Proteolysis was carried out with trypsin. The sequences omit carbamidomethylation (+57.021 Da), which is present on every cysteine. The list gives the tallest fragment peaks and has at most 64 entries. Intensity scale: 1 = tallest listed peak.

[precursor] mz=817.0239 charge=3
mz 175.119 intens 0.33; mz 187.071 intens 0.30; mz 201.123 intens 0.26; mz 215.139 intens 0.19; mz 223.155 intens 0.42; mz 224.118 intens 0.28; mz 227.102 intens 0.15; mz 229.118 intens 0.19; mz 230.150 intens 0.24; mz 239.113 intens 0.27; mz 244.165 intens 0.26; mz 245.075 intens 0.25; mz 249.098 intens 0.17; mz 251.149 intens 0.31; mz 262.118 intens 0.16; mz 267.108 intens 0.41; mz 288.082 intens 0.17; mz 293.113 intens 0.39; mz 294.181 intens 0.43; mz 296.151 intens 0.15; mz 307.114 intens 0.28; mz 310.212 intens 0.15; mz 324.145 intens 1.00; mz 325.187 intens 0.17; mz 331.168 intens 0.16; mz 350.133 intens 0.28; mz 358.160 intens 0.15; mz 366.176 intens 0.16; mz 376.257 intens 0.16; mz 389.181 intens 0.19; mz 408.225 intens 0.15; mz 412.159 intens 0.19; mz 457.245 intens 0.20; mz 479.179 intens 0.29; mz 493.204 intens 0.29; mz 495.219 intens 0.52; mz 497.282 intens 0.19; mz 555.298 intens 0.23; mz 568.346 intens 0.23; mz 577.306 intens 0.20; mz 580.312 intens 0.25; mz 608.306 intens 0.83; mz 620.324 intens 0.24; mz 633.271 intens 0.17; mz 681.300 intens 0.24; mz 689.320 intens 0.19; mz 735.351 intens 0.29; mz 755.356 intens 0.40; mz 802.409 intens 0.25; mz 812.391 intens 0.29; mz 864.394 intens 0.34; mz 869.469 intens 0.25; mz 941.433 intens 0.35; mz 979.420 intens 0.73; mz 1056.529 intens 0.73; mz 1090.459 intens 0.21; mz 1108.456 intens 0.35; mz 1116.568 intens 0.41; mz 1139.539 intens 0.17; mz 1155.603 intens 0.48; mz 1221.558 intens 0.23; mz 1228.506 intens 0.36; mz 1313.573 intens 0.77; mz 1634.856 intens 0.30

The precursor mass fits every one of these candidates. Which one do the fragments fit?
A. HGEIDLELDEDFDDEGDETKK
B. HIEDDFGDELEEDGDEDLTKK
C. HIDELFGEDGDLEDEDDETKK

C; HIDELFGEDGDLEDEDDETKK. b and y ions matched to peaks: 2 for A, 3 for B and 14 for C.

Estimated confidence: 99%
Matched peaks:
a2: 223.155
b2: 251.149
int(DGD): 288.082
int(IDE): 358.160
b3: 366.176
y3: 376.257
b4: 495.219
a5: 580.312
b5: 608.306
y5: 620.324
y6: 735.351
b7: 812.391
y7: 864.394
b8: 941.433
y8: 979.420
y9-H2O: 1090.459
y9: 1108.456
y10: 1221.558
b11: 1228.506